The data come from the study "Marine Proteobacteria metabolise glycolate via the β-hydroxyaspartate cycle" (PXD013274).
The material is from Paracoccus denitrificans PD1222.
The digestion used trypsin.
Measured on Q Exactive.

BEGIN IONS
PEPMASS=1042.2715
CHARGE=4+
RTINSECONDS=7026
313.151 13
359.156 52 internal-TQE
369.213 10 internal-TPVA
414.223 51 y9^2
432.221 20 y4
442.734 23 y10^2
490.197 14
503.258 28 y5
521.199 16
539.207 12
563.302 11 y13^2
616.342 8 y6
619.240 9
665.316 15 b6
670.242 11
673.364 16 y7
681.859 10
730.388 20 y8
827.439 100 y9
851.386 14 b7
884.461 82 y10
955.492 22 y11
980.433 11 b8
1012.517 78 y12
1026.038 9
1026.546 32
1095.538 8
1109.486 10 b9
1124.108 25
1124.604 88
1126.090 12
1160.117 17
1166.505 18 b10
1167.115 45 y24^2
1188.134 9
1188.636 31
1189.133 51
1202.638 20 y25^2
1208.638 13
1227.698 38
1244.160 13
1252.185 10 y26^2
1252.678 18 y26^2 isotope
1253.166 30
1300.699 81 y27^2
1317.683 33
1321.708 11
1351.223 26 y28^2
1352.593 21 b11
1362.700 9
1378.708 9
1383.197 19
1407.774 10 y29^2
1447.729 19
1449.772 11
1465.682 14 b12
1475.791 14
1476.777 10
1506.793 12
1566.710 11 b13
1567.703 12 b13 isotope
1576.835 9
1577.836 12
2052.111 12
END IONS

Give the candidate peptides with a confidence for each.
YITDTAWEEGWITPVAPTQERPESIGIIGAGPGGLAAADR
Estimated probability: 0.99

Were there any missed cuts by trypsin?
No missed sites.

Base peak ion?
m/z 827.439: y9, the last 9 residues (PGGLAAADR), charge 1+.

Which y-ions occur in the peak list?
y4, y5, y6, y7, y8, y9, y10, y11, y12, y13, y24, y25, y26, y27, y28 and y29.